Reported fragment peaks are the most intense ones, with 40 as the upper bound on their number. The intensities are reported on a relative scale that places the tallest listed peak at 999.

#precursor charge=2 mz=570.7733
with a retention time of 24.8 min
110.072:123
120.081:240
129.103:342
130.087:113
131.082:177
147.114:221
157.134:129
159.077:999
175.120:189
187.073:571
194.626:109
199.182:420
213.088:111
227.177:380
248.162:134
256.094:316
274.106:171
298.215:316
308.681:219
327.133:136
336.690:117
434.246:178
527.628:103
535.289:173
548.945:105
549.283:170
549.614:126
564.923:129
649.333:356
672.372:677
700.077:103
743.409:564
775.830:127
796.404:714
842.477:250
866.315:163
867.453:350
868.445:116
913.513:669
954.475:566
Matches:
  DASAFNTWTK, 99%
Error: +6.4 ppm
Share of listed intensity explained: 47%
Bond coverage: 8 of 9
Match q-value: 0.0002
Protein: Cytochrome C (C3Y92_04105, A0A4P6HHI8)
Residues: 789-798
Peak assignments: imm F at 120.081, y1-H2O at 129.103, y1-NH3 at 130.087, y1 at 147.114, a2 at 159.077, b2 at 187.073, y2 at 248.162, b3-H2O at 256.094, b3 at 274.106, b4-H2O at 327.133, y3 at 434.246, y4 at 535.289, y5 at 649.333, y6 at 796.404, y8 at 954.475
Apparently also in the isolation window: LLAVAPEGLTR [z=2] - y1 at 175.120, b2 at 227.177, b3 at 298.215, y6 at 672.372, y7 at 743.409, y8 at 842.477, y9 at 913.513

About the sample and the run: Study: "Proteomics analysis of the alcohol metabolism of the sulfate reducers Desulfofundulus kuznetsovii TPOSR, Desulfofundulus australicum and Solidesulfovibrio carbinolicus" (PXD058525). Conditions of this sample: material: cells; genotype: wild type; treatment: electron donor: ethanol; dose: 20 mM; medium: sulfate basal medium with cobalt and vitamin B12; time: mid-exponential phase. enzyme=trypsin. Instrument used: Orbitrap Exploris 480. Fragmentation used: HCD.